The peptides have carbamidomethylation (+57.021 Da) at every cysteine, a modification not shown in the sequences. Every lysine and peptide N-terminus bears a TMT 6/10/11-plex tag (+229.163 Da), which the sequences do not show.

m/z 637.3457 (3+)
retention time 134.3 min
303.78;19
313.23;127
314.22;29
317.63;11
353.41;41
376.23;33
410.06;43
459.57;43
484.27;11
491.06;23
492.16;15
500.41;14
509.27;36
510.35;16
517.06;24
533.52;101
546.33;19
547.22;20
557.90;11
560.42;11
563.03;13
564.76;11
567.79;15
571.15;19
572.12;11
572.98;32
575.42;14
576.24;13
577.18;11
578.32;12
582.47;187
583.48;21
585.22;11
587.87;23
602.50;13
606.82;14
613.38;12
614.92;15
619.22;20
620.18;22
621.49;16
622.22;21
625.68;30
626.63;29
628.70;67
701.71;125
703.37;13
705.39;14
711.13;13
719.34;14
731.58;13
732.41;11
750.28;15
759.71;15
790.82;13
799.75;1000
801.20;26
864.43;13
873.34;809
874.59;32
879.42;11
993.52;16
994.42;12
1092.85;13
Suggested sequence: HGPIALVDTHMPVFF (0.99)
Modified residues: only the fixed ones; Calculated mass: 1909.0123 Da; Precursor mass error: +1.5 ppm; Explained intensity: 73%; Cleavages seen: 6 of 14; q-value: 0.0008; Termini: one end was not made by the enzyme
Fragment ions: y2 (313.23) | y4 (509.27) | b5(2+) (353.41) | b7(2+) (459.57) | b8(2+) (517.06) | b11(2+) (701.71) | b13(2+) (799.75) | b13(3+) (533.52) | b14(2+) (873.34) | b14(3+) (582.47) | y5-18 (622.22) | y4 isotope (510.35)

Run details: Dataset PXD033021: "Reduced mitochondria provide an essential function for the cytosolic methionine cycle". The sample under study is from Paratrimastix pyriformis. Digestion of the proteins employed trypsin. The instrument in this experiment was Orbitrap Fusion; ions were fragmented by CID. Expect fragment mass errors of up to 0.5 m/z.